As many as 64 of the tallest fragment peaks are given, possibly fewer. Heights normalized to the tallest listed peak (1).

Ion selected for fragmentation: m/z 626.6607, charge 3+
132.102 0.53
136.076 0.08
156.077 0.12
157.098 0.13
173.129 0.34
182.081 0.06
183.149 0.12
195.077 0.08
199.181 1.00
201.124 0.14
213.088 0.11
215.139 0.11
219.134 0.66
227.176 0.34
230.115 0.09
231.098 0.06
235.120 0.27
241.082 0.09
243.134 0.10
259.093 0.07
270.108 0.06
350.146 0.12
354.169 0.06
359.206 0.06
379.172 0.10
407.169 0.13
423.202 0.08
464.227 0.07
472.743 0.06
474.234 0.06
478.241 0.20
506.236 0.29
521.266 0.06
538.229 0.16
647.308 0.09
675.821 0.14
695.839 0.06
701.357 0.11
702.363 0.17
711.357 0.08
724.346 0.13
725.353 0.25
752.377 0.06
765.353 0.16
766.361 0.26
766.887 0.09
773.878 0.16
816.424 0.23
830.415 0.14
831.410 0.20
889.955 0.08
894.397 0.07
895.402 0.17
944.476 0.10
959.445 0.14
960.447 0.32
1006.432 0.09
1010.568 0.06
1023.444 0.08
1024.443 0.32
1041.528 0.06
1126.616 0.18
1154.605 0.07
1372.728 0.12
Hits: {"VGPDHPHQAQRPEPISL": "99%"}
Calculated mass: 1876.9544 Da; Precursor error: +3.1 ppm; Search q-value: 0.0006; Protein match: Large ribosomal subunit protein uL13 (rplM, A0A0K2GC42); Position in protein: 126-142; Species: Nitrospira moscoviensis; Neutral mass: 1876.960 Da; Order not shown by the fragments: P3-H5, P6-Q8, A9-E13
Ions assigned: 132.102: y1, 157.098: b2, 201.124: y2-H2O, 219.134: y2, 270.108: int(GPD), 350.146: int(PDH), 407.169: int(GPDH), 478.241: a5, 506.236: b5, 725.353: b13++, 773.878: b14++, 830.415: b15++, 889.955: y16++, 1010.568: y9, 1372.728: y12

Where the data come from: Organism(s): Nitrospira moscoviensis. Experimental condition: strain: M-1; genome: NZ_CP011801.1; material: cells; medium: NOB mineral salts medium with nitrite; setting: membrane bioreactor, steady state; extract: membrane protein fraction (DDM solubilised). The peptides come from proteins digested with chymotrypsin. Measured on Q Exactive.